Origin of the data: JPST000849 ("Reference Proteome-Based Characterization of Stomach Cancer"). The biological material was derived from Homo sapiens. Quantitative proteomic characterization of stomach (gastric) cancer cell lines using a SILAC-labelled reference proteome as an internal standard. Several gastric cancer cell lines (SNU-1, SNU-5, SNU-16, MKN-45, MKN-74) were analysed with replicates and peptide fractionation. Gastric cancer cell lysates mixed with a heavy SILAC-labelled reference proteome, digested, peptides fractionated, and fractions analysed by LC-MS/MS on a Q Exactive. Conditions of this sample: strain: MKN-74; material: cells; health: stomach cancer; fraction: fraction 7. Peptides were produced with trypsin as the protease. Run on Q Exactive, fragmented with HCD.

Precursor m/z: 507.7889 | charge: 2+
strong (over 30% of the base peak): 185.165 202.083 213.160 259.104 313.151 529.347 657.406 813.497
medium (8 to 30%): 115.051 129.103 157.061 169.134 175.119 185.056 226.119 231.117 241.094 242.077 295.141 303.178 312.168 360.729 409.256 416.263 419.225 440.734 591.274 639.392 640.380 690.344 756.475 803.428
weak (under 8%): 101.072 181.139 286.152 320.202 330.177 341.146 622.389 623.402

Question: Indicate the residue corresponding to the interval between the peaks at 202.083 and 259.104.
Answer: The gap comes to 57.021. The residue that fits is glycine (G), residue mass 57.021.

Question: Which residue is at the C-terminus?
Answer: Residue: arginine (R).

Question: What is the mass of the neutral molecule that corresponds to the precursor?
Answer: M = (m/z − 1.00728) × 2 = 1013.563 Da.

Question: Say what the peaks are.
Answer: y1 (175.119), y2 (303.178), y3 (416.263), y4 (529.347), y5 (657.406), y6 (756.475), y7 (813.497), b2 (202.083), b3 (259.104), y2-NH3 (286.152), y5-NH3 (640.380), b2-NH3 (185.056), b3-H2O (241.094), b3-NH3 (242.077), b4-NH3 (341.146), Q immonium (101.072)

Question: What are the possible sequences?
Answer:
- SNGVQLLQR: 0.99

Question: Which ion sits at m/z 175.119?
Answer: m/z 175.119 represents y1, namely the last residue (R), charge 1+.

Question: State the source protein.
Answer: Protein unc-45 homolog A (UNC45A, Q9H3U1), residues 194 to 202.

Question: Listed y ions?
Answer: y1, y2, y3, y4, y5, y6 and y7.